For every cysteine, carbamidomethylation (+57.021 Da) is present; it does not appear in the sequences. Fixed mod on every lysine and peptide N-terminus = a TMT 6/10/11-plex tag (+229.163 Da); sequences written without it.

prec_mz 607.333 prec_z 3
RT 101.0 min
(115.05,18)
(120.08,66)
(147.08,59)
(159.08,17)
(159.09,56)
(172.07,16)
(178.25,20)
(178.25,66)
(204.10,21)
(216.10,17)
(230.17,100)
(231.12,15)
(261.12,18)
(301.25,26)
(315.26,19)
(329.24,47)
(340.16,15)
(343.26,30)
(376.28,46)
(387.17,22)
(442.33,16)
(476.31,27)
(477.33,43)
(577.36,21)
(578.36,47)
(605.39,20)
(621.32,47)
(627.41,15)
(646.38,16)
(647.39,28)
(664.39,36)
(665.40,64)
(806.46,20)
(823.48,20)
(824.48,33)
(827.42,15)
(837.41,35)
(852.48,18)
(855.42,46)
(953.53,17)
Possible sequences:
  LM(+31.99)DFSVNFQTK | highly likely
Mods: dioxidation on M2; Monoisotopic mass: 1818.9592 Da; Intensity explained: 37%; Bond coverage: 6 of 10; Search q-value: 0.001; Taxon: Desulfitobacterium hafniense; Order taken from the database: M2-D3, F4-S5, V6-F8
Peak labels:
  120.08 immonium F
  230.17 tag ion
  315.26 a1
  343.26 b1
  376.28 y1
  477.33 y2
  605.39 y3
  621.32 b3
  827.42 a5
  837.41 b5-H2O
  855.42 b5

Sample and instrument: The sample comes from Desulfitobacterium hafniense DCB-2. Experimental condition: strain: DCB-2; material: cells; extract: OFF-Gel peptide fraction; fraction: 06. Proteins were digested with trypsin. Which instrument and fragmentation? Orbitrap Fusion Lumos and HCD.